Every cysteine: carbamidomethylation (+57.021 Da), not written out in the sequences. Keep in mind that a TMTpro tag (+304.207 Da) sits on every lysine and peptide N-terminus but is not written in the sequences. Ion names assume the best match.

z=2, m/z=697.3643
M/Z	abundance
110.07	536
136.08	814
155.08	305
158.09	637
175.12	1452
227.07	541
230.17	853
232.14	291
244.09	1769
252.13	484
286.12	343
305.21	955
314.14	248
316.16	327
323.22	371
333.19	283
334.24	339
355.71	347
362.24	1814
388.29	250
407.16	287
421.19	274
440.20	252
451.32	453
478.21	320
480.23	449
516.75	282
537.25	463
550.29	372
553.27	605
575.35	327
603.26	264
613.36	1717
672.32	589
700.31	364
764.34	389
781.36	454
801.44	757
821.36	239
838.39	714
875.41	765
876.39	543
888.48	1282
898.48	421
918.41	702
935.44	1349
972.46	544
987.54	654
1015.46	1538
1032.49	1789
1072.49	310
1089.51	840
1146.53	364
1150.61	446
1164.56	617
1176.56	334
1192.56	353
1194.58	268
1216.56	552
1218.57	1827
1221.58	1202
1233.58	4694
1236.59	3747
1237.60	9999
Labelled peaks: 175.12 y1 +R, 232.14 y2 +G, 333.19 y3 +T, 553.27 y5 +GY, 781.36 y7 +PM, 838.39 y8 +G, 935.44 y9 +P, 1032.49 y10 +P, 516.75 y10^2+, 362.24 b1 +G, 613.36 b4 +PPG, 898.48 b7 +PMG, 158.09 y1-NH3, 316.16 y3-NH3, 764.34 y7-NH3, 821.36 y8-NH3, 918.41 y9-NH3, 1015.46 y10-NH3, 334.24 a1, 252.13 internal-PPG, 286.12 internal-GPM, 440.20 internal-PGPMG, 480.23 internal-PPGPM, 537.25 internal-PPGPMG, 603.26 internal-PGPMGY, 136.08 immonium Y, 305.21 whole tag
Best match: GPPGPMGYTGR
How sure: almost certain, 99%
Modified residues: only the fixed ones
Theoretical neutral mass: 1392.7145 Da
Error: -0.3 ppm
Cleavages seen: 9 of 10
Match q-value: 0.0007
Organism: Mus musculus

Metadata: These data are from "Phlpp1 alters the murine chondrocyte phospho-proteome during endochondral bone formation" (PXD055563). Material from Mus musculus was analysed. Recorded for this sample: material: chondrocytes; extract: total protein (unenriched); fraction: 03. Enzyme: trypsin. Spectrometer: Orbitrap Fusion Lumos.